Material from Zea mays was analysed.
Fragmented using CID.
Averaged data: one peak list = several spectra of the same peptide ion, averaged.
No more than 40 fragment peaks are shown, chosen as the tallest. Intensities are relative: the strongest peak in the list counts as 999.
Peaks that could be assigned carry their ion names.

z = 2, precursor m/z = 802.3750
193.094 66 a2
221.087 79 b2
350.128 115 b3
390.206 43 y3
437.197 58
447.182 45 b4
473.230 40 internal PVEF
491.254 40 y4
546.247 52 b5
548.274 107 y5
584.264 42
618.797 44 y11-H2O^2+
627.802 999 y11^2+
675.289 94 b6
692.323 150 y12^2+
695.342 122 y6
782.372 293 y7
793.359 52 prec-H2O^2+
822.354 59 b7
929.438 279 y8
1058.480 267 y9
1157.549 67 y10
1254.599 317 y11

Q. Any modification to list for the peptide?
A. No, there is none to report.

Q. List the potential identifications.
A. GYEPVEFSFGTGWK (very high)

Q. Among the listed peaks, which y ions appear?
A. y3, y4, y5, y6, y7, y8, y9, y10, y11 and y12.